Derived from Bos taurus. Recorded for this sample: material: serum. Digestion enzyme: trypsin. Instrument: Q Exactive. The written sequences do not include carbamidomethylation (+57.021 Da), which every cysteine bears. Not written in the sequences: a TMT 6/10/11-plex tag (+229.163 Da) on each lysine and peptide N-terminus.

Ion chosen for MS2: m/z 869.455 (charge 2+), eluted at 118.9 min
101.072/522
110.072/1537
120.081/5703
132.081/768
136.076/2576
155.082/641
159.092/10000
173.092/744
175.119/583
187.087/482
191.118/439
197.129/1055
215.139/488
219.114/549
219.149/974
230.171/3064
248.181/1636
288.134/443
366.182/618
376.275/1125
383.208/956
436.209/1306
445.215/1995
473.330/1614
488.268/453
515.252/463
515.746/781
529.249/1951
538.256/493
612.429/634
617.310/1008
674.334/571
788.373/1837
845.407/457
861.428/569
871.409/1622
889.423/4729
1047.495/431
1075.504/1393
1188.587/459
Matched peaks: 159.092 -> imm(W), 120.081 -> imm(F), 889.423 -> b7, 230.171 -> tag ion, 788.373 -> b6, 871.409 -> b7-H2O, 1075.504 -> b8, 197.129 -> internal LT-H2O, 617.310 -> b4, 173.092 -> internal TA, 155.082 -> internal TA-H2O, 674.334 -> b5, 861.428 -> a7, 219.114 -> internal AF, 215.139 -> internal LT, 1188.587 -> b9, 488.268 -> b3, 288.134 -> internal TW, 191.118 -> internal AF-CO
Proposed peptide: GNSEGNTWLTAFVL
ID confidence: 99%
Competing matches: nothing close
Monoisotopic mass: 1736.8936 Da; Cleavages seen: 7 of 13; Neutral mass: 1736.895 Da; Peptide ends: one end was not made by the enzyme